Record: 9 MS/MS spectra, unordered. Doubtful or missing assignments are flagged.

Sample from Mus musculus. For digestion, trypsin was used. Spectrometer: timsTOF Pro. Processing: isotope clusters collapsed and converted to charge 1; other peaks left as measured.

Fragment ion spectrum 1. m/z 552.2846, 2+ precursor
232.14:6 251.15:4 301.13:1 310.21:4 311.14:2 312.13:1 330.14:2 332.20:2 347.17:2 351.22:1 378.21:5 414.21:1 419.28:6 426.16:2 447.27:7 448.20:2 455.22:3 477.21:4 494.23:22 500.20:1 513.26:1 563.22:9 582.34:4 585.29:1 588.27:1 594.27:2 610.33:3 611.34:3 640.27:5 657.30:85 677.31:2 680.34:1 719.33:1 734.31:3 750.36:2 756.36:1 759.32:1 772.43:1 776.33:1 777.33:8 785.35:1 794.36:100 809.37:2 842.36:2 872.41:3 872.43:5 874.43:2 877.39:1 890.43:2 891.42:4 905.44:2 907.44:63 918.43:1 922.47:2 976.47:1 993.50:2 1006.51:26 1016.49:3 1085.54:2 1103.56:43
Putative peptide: no peptide assigned

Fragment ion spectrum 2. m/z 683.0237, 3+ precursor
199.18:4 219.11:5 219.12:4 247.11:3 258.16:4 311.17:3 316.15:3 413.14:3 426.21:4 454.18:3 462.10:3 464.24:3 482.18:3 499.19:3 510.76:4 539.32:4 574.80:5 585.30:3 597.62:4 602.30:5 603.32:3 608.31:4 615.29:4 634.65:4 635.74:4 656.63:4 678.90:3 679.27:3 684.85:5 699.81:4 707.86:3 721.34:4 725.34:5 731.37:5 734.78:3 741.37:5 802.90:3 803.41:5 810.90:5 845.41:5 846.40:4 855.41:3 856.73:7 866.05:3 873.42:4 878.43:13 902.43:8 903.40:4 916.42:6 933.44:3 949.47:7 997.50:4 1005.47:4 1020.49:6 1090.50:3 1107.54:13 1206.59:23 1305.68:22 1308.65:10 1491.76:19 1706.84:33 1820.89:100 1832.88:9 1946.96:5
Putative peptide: unassigned

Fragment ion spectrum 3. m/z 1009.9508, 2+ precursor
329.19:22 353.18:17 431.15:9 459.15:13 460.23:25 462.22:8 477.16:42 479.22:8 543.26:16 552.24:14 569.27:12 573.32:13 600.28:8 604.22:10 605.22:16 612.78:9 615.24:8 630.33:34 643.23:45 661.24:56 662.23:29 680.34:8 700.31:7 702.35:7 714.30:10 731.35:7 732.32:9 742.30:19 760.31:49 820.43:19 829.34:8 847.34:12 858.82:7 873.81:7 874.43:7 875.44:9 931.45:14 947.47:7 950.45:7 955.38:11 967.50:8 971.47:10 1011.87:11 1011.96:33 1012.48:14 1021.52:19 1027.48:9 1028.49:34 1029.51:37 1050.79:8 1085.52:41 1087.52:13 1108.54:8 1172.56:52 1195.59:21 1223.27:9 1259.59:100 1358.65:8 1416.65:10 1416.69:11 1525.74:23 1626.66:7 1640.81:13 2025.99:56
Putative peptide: no peptide assigned

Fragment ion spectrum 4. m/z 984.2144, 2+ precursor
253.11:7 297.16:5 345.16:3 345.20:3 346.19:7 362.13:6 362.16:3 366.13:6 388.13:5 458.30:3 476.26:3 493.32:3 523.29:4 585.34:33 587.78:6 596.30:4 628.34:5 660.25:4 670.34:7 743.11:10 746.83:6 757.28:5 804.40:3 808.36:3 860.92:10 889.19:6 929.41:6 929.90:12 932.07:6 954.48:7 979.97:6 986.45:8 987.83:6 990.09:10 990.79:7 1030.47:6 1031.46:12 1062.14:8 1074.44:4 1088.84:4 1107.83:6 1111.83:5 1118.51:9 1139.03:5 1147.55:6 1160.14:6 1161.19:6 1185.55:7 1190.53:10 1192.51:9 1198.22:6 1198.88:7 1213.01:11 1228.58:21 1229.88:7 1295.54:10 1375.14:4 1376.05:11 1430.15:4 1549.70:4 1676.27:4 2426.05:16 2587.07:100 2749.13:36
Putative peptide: no confident match

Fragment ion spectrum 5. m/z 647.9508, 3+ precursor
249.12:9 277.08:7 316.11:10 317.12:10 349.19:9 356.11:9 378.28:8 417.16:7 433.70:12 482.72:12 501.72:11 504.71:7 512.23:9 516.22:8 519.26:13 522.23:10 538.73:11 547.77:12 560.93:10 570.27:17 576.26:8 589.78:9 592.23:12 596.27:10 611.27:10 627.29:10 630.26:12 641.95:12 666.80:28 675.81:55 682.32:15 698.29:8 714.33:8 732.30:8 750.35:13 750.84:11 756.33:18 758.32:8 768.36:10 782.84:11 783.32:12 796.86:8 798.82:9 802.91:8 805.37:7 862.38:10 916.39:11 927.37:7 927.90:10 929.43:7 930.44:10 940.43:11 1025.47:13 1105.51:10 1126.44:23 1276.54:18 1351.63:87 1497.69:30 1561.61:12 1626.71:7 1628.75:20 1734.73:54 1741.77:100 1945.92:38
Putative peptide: unassigned

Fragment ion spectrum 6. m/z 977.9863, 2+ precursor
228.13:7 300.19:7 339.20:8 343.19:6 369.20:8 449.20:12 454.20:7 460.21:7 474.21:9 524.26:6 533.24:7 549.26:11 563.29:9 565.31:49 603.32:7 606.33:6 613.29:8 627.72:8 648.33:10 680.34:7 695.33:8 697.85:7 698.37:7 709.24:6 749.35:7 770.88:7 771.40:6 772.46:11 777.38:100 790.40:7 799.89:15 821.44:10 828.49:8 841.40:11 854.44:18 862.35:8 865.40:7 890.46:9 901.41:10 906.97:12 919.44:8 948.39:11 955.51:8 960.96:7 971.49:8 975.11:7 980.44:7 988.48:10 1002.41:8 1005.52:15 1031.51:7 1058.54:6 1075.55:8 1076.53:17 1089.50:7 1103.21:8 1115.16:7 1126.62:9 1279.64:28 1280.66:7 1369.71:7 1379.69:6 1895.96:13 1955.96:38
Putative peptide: no confident match

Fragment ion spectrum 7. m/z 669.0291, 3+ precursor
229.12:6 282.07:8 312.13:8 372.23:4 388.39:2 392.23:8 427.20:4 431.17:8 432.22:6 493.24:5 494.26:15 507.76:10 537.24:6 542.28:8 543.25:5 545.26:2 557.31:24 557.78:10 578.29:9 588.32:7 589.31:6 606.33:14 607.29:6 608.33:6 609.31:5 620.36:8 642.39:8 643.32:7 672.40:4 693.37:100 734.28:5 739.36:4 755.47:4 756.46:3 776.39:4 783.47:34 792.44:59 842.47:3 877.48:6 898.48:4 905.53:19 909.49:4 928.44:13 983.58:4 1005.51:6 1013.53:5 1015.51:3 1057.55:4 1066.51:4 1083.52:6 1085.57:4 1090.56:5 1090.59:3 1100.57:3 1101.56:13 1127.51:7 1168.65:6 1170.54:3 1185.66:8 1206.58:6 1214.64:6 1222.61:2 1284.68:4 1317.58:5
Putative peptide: no reliable match

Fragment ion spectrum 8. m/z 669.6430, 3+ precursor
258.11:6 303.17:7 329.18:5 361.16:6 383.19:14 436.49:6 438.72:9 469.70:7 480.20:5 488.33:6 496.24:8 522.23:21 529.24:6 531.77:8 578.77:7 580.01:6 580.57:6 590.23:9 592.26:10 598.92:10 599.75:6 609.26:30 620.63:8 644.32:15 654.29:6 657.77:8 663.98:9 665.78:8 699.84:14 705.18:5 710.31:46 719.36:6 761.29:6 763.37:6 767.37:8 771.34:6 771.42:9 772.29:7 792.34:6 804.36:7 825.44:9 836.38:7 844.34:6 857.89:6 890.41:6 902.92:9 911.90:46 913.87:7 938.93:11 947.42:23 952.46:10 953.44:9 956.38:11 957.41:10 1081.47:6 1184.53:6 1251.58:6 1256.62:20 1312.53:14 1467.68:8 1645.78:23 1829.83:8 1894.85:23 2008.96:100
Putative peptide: IASEM(ox)AHEAVELTSSEMR, 0.90
Theoretical neutral mass: 2005.9085 Da
Peak identities: 710.31 (y6), 911.90 (y16^2), 609.26 (y5), 947.42 (y17^2), 522.23 (y4), 383.19 (b4-18), 699.84 (b13^2), 1829.83 (y17-64), 1467.68 (b14-18), 469.70 (b9-18^2), 1184.53 (b11), 1251.58 (y11)

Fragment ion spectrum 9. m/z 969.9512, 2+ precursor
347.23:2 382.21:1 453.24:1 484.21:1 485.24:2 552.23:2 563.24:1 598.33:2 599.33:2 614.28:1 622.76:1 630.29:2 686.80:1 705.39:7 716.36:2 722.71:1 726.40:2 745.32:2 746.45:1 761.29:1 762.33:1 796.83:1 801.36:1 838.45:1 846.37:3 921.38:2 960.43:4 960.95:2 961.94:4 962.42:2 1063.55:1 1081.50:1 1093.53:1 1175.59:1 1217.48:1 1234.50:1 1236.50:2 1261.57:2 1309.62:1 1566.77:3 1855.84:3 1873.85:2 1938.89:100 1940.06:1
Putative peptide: (pyro)-QFNKEDTQEMPFNVTK, 0.90
Theoretical neutral mass: 1937.8829 Da
Peak identities: 1938.89 (parent), 705.39 (y6), 1566.77 (y13), 846.37 (b7), 745.32 (b6), 960.95 (parent-18^2), 630.29 (b5), 347.23 (y3), 552.23 (b9^2), 1093.53 (y9), 1217.48 (b10-17), 1309.62 (y11), 484.21 (b4-17), 1234.50 (b10), 796.83 (b13^2)